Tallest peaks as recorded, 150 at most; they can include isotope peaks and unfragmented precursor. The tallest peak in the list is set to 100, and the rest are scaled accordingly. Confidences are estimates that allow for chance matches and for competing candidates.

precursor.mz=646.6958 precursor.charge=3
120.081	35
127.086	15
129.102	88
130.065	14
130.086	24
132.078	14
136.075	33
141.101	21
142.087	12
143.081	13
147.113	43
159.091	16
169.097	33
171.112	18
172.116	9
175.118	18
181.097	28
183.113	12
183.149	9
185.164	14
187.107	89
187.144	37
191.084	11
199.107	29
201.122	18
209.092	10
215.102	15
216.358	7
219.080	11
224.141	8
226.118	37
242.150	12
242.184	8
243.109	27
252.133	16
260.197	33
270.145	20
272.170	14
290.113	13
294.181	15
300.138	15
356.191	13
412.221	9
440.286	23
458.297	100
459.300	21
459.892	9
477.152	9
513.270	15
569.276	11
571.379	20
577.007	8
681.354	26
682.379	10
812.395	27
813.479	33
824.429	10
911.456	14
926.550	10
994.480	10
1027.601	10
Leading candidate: DKPATPAMVTINQLPTLK, 0.99
PTMs: none | Chemical formula: C86H148N22O26S | Cleavages seen: 10 of 17 | Stretches of unproven order: D1-A4, P6-A7, T10-I11, N12-Q13, P15-T16
Fragment ions: 458.297 (y4) | 129.102 (y1-H2O) | 147.113 (y1) | 226.118 (b2-H2O) | 813.479 (y7) | 260.197 (y2) | 812.395 (b8) | 681.354 (b7) | 130.086 (y1-NH3) | 440.286 (y4-H2O) | 459.300 (y4 isotope) | 270.145 (int(PAT)) | 571.379 (y5) | 252.133 (int(PAT-H2O)) | 300.138 (int(PAM)) | 513.270 (b5) | 911.456 (b9) | 356.191 (int(INQ)) | 569.276 (int(PATPAM)) | 1027.601 (y9) | 412.221 (b4) | 242.184 (y2-H2O)

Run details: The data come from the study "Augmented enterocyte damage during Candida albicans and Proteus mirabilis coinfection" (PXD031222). Species in the dataset: Candida albicans and Proteus mirabilis HI4320. The peptides result from digestion with trypsin. Spectra from Q Exactive HF.